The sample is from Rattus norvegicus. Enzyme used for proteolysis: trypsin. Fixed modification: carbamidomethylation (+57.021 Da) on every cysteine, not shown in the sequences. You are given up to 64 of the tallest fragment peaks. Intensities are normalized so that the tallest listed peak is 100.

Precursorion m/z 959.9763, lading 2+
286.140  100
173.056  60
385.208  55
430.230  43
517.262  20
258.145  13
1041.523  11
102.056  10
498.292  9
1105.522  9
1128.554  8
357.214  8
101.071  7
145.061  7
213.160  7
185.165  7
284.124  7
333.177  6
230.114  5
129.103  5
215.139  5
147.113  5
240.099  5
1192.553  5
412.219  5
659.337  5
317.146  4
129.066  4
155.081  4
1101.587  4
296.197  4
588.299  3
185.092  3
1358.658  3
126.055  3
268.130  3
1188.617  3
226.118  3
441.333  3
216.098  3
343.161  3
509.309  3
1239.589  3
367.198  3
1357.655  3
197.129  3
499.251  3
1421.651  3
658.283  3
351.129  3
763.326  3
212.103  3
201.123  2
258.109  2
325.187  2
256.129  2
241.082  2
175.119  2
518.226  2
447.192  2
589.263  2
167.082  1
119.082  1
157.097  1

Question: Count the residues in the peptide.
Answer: Length: 18 residues.

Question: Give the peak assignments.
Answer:
y1 +K: 147.113
y3 +GE: 333.177
y4 +P: 430.230
y5 +S: 517.262
y6 +A: 588.299
y7 +A: 659.337
y11: 1105.522
y12 +S: 1192.553
y14 +TQ: 1421.651
b1 +(carb)-E: 173.056
b2 +I: 286.140
b3 +V: 385.208
b4 +L: 498.292
y1-H2O: 129.103
y4-H2O: 412.219
y5-H2O: 499.251
y11-CH4SO: 1041.523
y12-CH4SO: 1128.554
y14-CH4SO: 1357.655
b2-H2O: 268.130
b3-H2O: 367.198
a1: 145.061
a2: 258.145
a3: 357.214
int(PG): 155.081
int(SP-CO): 157.097
int(SP-H2O): 167.082
int(SP): 185.092
int(IV-CO): 185.165
int(LT-H2O): 197.129
int(TQ-H2O): 212.103
int(IV): 213.160
int(LT): 215.139
int(QS): 216.098
int(TQ): 230.114
int(ASP): 256.129
int(PGE): 284.124
int(TQS): 317.146
int(PTTM(ox)): 447.192
int(PTTM(ox)A): 518.226
int(PTTM(ox)AA): 589.263
immonium Q: 101.071
immonium E: 102.056
y14-CH4SO 13C: 1358.658

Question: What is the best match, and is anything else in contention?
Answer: (carb)-EIVLTQSPTTM(ox)AASPGEK, 90%

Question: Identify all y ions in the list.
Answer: y1, y3, y4, y5, y6, y7, y11, y12 and y14.